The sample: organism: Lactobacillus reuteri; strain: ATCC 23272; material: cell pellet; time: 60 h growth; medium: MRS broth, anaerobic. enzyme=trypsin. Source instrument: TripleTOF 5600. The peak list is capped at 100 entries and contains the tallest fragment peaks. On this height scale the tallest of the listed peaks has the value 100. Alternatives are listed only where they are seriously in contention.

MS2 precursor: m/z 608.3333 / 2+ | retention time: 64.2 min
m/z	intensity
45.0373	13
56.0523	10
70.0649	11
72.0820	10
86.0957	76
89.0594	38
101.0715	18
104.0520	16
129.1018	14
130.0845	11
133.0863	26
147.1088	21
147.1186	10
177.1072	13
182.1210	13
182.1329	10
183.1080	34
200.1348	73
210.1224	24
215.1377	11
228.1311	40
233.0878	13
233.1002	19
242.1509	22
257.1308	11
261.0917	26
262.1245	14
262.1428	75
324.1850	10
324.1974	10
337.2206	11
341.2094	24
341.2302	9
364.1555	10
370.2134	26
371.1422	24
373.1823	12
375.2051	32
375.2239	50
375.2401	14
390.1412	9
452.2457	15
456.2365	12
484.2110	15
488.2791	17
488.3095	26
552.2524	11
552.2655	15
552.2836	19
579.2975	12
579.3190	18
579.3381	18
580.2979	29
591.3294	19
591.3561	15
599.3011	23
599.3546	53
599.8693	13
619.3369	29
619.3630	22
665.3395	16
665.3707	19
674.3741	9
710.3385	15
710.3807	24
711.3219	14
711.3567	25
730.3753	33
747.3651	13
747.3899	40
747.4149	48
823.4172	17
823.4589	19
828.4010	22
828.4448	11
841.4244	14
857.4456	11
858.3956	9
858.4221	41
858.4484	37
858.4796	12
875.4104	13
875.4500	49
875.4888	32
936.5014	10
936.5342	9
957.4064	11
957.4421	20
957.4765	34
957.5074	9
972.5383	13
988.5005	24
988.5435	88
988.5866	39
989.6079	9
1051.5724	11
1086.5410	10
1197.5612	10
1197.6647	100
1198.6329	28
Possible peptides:
#1 QVLQQMILDK, 0.99
Calculated monoisotopic mass: 1214.6693 Da
Cleavages seen: 8 of 9
From protein: Foldase protein PrsA (prsA, A5VKZ8)
Residues: 52-61
Neutral mass: 1214.652 Da
Residues whose order the peaks leave open: Q1-V2
Ion assignments: 988.5435 -> y8+, 86.0957 -> imm. L/I, 262.1428 -> y2+, 200.1348 -> a2+, 599.3546 -> precursor-H2O++, 375.2239 -> y3+, 875.4500 -> y7+, 747.4149 -> y6+, 228.1311 -> b2+, 858.4484 -> y7-NH3+, 730.3753 -> y6-NH3+, 580.2979 -> b5-NH3+, 619.3369 -> y5+, 488.3095 -> y4+, 711.3567 -> b6-NH3+, 710.3807 -> b6-H2O+, 210.1224 -> b2-H2O+, 341.2094 -> b3+, 242.1509 -> int LQ, 147.1088 -> y1+, 823.4589 -> b7-H2O+, 579.3190 -> b5-H2O+, 101.0715 -> a1+, 104.0520 -> imm. M, 452.2457 -> b4-NH3+, 841.4244 -> b7+, 129.1018 -> y1-H2O+, 373.1823 -> int QMI, 857.4456 -> y7-H2O+, 1051.5724 -> b9-H2O+, 130.0845 -> y1-NH3+, 72.0820 -> imm. V, 324.1974 -> b3-NH3+, 936.5342 -> b8-H2O+